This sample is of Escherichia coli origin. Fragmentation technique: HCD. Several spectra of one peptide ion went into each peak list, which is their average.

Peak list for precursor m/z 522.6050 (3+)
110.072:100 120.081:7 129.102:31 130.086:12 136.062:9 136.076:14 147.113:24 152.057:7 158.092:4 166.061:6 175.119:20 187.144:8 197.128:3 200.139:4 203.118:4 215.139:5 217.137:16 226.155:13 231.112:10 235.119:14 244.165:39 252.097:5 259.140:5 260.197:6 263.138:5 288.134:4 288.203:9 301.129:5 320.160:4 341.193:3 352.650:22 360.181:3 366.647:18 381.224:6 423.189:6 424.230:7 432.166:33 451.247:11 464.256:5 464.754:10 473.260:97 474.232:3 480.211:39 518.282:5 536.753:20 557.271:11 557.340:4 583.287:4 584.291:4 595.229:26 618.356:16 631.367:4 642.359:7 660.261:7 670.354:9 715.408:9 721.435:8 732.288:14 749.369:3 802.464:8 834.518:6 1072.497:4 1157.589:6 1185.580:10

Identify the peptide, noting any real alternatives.
1. RC(cam)DYHLNLIHPK, probability 99%

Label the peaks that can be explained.
imm H (110.072), y1-H2O (129.102), y1-NH3 (130.086), imm Y (136.076), y1 (147.113), y2-H2O (226.155), int. HP (235.119), y2 (244.165), int. YH (301.129), b5 2+ (366.647), y3 (381.224), b6 2+ (423.189), b3 (432.166), b7 2+ (480.211), b8 2+ (536.753), b9-H2O 2+ (584.291), b4 (595.229), y6 (721.435), b5 (732.288), y7 (834.518), b8 (1072.497), a9 (1157.589), b9 (1185.580)